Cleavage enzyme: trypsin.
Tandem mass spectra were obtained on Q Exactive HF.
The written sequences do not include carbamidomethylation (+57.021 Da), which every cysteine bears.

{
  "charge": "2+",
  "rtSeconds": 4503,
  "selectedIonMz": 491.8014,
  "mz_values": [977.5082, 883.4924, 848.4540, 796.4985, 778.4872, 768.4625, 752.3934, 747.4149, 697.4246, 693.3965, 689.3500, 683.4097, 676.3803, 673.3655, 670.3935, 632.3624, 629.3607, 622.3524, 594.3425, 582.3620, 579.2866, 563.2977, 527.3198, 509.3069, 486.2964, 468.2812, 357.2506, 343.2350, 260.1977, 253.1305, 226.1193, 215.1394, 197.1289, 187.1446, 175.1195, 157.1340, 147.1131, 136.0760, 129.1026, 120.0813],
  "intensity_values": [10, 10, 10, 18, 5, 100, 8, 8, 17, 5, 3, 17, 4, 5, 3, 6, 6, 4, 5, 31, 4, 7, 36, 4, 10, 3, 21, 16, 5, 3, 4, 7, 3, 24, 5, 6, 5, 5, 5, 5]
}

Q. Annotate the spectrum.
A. {"y1-H2O": 129.1026, "y1": 147.1131, "a2": 187.1446, "b2-H2O": 197.1289, "b2": 215.1394, "y3": 343.2350, "y5-H2O": 509.3069, "y5": 527.3198, "b7-H2O": 622.3524, "y7": 697.4246, "y8": 768.4625}

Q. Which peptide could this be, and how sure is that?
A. TIAGLPSPVK, probability 0.99

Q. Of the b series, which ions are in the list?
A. b2.